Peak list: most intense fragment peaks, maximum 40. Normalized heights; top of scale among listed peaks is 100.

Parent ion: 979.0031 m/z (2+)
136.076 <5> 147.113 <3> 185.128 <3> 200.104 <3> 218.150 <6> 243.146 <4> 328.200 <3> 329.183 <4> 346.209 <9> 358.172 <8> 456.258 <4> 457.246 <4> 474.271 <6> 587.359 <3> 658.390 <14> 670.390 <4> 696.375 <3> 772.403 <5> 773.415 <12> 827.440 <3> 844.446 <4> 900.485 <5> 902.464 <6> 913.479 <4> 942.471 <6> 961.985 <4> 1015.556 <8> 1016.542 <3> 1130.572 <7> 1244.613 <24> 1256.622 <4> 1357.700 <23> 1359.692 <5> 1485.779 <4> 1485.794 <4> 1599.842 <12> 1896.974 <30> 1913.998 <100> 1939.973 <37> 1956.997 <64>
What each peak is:
  147.113 y1 +K
  218.150 y2 +A
  346.209 y3 +Q
  474.271 y4 +Q
  587.359 y5 +L
  658.390 y6 +A
  773.415 y7 +D
  902.464 y8 +E
  1015.556 y9 +L
  1130.572 y10 +D
  1244.613 y11 +N
  1357.700 y12 +L
  1485.794 y13 +K
  1599.842 y14 +N
  358.172 b3 +DAK[+43.0058]
  827.440 b7
  942.471 b8 +D
  328.200 y3-H2O
  329.183 y3-NH3
  456.258 y4-H2O
  457.246 y4-NH3
  696.375 b6-NH3
  1956.997 p
Putative peptide: DAK[+43.0058]NKLNDLEDALQQAK, 0.70 or [+43.0058]-DAKNKLNDLEDALQQAK, 0.20
The doubt is over which residue is modified.
Taxon: Homo sapiens
Precursor neutral mass: 1955.992 Da

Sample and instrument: Species of origin: Enterobacter cloacae. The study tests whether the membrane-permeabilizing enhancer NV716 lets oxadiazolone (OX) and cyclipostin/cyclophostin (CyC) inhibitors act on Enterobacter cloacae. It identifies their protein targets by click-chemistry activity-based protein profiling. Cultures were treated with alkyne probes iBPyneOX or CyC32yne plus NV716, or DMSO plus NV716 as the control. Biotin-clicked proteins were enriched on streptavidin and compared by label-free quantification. Recorded for this sample: strain: ATCC 23355; material: cell lysate; extract: streptavidin enrichment of click-labelled proteins. Proteins were digested with trypsin. Spectra were acquired on Q Exactive Plus. Fragment peaks have been charge-reduced to 1+ wherever their charge could be determined.